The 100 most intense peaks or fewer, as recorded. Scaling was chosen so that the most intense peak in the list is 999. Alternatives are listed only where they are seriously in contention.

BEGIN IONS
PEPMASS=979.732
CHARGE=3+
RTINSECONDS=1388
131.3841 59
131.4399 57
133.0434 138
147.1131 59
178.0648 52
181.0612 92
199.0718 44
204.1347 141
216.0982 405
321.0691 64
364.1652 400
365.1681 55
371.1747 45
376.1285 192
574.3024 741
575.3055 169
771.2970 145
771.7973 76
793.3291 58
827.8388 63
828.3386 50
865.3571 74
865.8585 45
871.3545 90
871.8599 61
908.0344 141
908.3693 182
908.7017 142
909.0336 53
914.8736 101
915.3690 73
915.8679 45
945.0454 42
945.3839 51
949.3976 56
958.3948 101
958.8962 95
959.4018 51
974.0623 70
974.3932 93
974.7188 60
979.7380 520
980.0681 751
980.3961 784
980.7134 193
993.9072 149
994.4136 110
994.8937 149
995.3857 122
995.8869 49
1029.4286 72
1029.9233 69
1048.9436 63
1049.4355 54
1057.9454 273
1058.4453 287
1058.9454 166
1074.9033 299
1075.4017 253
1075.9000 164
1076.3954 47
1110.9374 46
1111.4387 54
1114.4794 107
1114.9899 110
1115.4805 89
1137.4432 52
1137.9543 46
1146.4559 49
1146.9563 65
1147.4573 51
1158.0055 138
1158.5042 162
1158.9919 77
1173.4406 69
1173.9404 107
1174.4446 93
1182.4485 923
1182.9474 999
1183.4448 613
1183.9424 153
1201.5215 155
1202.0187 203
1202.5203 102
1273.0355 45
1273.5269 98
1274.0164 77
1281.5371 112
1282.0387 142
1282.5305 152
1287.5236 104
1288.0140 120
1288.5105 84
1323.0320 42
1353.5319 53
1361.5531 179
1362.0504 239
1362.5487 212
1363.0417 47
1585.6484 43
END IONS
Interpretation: SQC[Carbamidomethyl]C[Carbamidomethyl]SSLGAAWGSPC[Carbamidomethyl]TLC[Carbamidomethyl]QVDPIC[Carbamidomethyl]GK plus a calcium ion in place of two protons (+37.947 Da), site not determined - probable, 90%
Protein match: Fibrillin-1 (FBN1, P35555); Location: 873-898; Species: Homo sapiens; Neutral mass: 2936.174 Da
Explained peaks:
mz,ion
133.0434,Imm-C(cam)
147.1131,y1
199.0718,b2-NH3
204.1347,y2
216.0982,b2
321.0691,internal-C[Carbamidomethyl]C[Carbamidomethyl]
364.1652,y3
365.1681,y3 isotope
371.1747,internal-PIC[Carbamidomethyl]
376.1285,b3
574.3024,y5
575.3055,y5 isotope
793.3291,y13++
827.8388,y14-H2O++
828.3386,y14-H2O++ isotope
865.3571,y15++
865.8585,y15++ isotope
908.0344,y24+++
908.3693,y24+++ isotope
908.7017,y24+++ 2nd isotope
909.0336,y24+++ 3rd isotope
949.3976,y16-H2O++
958.3948,y16++
958.8962,y16++ isotope
959.4018,y16++ 2nd isotope
974.0623,precursor-NH3+++
974.3932,precursor-NH3+++ isotope
979.7380,precursor+++
980.0681,precursor+++ isotope
980.3961,precursor+++ 2nd isotope
993.9072,y17++
994.4136,y17++ isotope
1029.4286,y18++
1029.9233,y18++ isotope
1048.9436,y19-H2O++
1057.9454,y19++
1058.4453,y19++ isotope
1058.9454,y19++ 2nd isotope
1114.4794,y20++
1114.9899,y20++ isotope
1158.0055,y21++
1158.5042,y21++ isotope
1201.5215,y22++
1202.0187,y22++ isotope
1202.5203,y22++ 2nd isotope
1281.5371,y23++
1282.0387,y23++ isotope
1282.5305,y23++ 2nd isotope
1361.5531,y24++
1362.0504,y24++ isotope
1362.5487,y24++ 2nd isotope
1363.0417,y24++ 3rd isotope
1585.6484,y13

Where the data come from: Derived from Homo sapiens. The sample: strain: HEK293T; material: recombinant protein purified from conditioned medium; genotype: wild type; protein: FBN1 N-terminal fragment. Proteins were proteolysed with trypsin. Mass spectrometer Q Exactive, fragmentation HCD.